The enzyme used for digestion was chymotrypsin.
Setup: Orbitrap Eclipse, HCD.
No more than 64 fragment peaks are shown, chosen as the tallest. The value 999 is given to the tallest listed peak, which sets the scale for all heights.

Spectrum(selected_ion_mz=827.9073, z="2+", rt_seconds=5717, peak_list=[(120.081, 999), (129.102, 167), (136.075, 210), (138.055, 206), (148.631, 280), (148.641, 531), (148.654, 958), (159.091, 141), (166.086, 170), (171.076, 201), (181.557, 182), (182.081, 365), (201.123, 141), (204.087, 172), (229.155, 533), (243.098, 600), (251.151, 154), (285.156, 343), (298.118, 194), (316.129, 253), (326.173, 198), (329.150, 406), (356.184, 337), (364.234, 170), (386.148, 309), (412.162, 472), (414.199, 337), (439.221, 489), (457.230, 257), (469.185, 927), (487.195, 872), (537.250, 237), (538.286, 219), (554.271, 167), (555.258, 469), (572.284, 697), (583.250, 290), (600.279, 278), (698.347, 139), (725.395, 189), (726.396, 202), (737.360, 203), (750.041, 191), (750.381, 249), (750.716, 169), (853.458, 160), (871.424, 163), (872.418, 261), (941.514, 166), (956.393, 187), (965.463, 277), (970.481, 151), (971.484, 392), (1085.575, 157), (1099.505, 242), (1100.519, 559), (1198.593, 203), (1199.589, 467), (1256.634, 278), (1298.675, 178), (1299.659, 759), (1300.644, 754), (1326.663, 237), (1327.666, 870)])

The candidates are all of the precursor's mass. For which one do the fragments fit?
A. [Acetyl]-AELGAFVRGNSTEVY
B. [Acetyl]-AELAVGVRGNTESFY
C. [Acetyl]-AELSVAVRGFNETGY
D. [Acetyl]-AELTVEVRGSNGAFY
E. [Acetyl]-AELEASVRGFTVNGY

D, sequence [Acetyl]-AELTVEVRGSNGAFY. A count of matched b and y ions gives 4 for A, 6 for B, 5 for C, 10 for D and 5 for E.

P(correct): 0.99
Marked peaks:
120.081	immonium F
136.075	immonium Y
182.081	y1
243.098	b2
329.150	y2
356.184	b3
439.221	b4-H2O
457.230	b4
538.286	b5-H2O
698.347	y13-NH3++
737.360	b14++
970.481	y9
1099.505	y10
1198.593	b11
1298.675	a13
1326.663	b13